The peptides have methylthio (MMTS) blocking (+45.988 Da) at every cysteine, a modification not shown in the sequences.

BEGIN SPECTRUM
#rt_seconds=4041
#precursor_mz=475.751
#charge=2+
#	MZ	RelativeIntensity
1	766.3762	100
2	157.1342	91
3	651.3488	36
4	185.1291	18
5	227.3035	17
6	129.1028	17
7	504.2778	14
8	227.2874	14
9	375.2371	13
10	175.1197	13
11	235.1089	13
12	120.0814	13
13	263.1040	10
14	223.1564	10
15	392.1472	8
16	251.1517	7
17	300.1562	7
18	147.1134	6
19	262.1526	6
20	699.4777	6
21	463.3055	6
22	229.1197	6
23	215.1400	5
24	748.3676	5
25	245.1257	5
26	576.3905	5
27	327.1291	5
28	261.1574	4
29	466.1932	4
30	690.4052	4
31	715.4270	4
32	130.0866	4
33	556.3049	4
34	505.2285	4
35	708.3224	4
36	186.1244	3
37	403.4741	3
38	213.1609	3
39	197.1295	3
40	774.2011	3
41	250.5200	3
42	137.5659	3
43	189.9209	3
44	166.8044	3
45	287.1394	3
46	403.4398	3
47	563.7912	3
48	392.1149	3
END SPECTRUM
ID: AIDFEISR - 99%
Modifications: none
Elemental formula: C42H67N11O14
Calculated mass: 949.4869 Da
Matched intensity: 69%
Cleavages seen: 6 of 7
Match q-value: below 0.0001
Peak assignments: 175.1197 (y_1); 262.1526 (y_2); 375.2371 (y_3); 504.2778 (y_4); 651.3488 (y_5); 766.3762 (y_6); 185.1291 (b_2); 300.1562 (b_3); 245.1257 (y_2-NH3); 748.3676 (y_6-H2O); 157.1342 (a_2); 229.1197 (int. ID); 235.1089 (int. DF-CO); 263.1040 (int. DF); 392.1472 (int. DFE); 505.2285 (int. IDFE); 120.0814 (immonium F)

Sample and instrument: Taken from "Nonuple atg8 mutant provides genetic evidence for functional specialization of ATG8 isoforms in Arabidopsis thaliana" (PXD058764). The sample was sourced from Arabidopsis thaliana. Sample details: strain: Col-0; material: seedlings, 7-day-old; extract: streptavidin pull-down of biotinylated proteins, on-bead trypsin digest. The protease here was trypsin. Instrument used: Orbitrap Exploris 480. Fragmentation used: HCD.